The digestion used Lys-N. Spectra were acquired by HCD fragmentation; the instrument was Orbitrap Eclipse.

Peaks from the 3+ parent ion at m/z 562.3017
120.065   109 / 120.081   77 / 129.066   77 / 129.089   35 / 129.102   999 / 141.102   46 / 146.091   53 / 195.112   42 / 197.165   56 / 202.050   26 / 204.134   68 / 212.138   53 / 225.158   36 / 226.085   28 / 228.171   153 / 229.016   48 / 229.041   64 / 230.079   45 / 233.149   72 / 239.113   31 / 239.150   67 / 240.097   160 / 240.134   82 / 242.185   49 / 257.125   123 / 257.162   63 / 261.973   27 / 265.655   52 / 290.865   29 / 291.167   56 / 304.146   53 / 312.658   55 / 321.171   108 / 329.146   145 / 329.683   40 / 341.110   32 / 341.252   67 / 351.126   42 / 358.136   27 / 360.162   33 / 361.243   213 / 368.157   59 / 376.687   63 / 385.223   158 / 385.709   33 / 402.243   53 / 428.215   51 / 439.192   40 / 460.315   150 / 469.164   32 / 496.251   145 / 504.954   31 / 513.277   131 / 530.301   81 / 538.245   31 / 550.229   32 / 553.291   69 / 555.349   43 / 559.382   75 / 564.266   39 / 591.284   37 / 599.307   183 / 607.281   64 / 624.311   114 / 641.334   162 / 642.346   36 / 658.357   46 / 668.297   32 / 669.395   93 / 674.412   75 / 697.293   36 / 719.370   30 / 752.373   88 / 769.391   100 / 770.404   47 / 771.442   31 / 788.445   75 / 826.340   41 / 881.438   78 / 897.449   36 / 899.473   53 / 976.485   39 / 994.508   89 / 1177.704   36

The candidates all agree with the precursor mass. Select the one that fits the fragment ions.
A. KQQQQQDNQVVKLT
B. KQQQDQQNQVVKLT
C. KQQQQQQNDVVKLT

Candidate C: KQQQQQQNDVVKLT.

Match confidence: 99%
What each peak is: 361.243 -> y_3+ | 641.334 -> b_5+ | 385.223 -> b_3+ | 460.315 -> y_4+ | 329.146 -> int(NDV) | 496.251 -> b_4-NH3+ | 513.277 -> b_4+ | 624.311 -> b_5-NH3+ | 120.065 -> y_1+ | 321.171 -> b_5++ | 769.391 -> b_6+ | 752.373 -> b_6-NH3+ | 240.134 -> b_2-NH3+ | 120.081 -> b_2-H2O++ | 674.412 -> y_6+ | 559.382 -> y_5+ | 788.445 -> y_7+ | 233.149 -> y_2+ | 239.150 -> b_2-H2O+ | 341.252 -> int(VKL) | 257.162 -> b_2+ | 376.687 -> b_6-NH3++ | 312.658 -> b_5-NH3++ | 899.473 -> y_8-NH3+ | 428.215 -> int(NDVV) | 770.404 -> y_13-NH3++ | 897.449 -> b_7+ | 358.136 -> int(QND)